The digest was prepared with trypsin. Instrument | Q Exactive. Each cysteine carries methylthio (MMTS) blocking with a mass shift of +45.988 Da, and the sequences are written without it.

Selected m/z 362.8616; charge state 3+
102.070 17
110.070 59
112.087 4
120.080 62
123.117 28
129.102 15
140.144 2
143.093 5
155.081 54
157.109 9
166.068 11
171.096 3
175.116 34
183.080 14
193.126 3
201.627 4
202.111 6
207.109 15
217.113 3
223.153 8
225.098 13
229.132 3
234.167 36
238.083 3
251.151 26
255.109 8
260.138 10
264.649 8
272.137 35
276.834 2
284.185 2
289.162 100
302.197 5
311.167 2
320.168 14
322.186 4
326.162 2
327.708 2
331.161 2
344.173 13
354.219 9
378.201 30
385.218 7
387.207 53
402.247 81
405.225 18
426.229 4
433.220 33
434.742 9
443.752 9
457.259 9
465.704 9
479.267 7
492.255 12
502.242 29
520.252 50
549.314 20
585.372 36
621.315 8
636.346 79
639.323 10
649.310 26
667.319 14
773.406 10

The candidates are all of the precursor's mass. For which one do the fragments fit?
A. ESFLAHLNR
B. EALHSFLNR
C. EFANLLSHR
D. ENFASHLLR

Result: B, EALHSFLNR.

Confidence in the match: 0.99
Interpreted peaks:
Imm-H: 110.070
Imm-R-NH3: 112.087
Imm-F: 120.080
y_1-H2O: 157.109
y_1: 175.116
y_3^2: 201.627
b_4-H2O^2: 217.113
internal-HS: 225.098
internal-LH: 251.151
y_2-NH3: 272.137
y_2: 289.162
internal-ALH: 322.186
y_6-H2O^2: 378.201
y_3-NH3: 385.218
y_6^2: 387.207
y_3: 402.247
b_4-H2O: 433.220
y_7-H2O^2: 434.742
y_7^2: 443.752
y_8^2: 479.267
b_5-H2O: 520.252
y_4: 549.314
y_5: 636.346
b_6-H2O: 667.319
y_6: 773.406